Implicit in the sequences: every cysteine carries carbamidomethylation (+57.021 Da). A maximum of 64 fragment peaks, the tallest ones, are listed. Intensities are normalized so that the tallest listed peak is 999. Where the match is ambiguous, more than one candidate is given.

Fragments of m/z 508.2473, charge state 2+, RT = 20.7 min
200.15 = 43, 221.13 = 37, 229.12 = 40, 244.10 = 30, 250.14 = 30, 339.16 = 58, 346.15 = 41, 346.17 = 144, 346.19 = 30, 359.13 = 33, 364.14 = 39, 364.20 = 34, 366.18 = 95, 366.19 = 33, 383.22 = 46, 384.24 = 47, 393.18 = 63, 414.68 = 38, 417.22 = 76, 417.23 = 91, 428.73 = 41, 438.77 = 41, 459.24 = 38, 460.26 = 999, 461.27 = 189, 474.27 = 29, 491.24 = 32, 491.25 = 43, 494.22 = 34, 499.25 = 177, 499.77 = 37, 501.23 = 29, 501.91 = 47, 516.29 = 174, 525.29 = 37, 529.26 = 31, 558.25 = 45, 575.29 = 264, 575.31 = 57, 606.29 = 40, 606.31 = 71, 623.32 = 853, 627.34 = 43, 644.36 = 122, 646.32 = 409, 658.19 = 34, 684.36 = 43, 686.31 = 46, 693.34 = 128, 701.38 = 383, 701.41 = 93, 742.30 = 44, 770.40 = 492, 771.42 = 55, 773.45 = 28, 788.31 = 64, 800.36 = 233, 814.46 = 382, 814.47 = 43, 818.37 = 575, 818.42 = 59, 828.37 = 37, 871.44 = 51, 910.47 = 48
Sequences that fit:
* GSTFYPSTR: 98%
Chemical formula: C45H66N12O15; Precursor error: +2.9 ppm; Matched intensity: 36%; Cleavages seen: 4 of 8; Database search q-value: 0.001; Precursor neutral mass: 1014.480 Da; Stretches of unproven order: G1-S2, P6-R9
Peak identities: 460.26 = y4, 623.32 = y5, 770.40 = y6, 871.44 = y7, 393.18 = b4, 346.17 = y3-17, 606.29 = y5-17, 499.25 = precursor-18(2+)

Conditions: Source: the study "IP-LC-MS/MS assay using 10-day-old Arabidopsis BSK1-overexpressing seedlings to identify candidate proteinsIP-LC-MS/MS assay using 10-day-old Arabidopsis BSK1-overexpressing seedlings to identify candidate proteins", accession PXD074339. The sample was sourced from Arabidopsis thaliana. Sample conditions: material: seedlings; time: 10 days; extract: anti-GFP immunoprecipitation. The digesting enzyme was trypsin. Instrument used: timsTOF Pro. Fragmentation used: CID.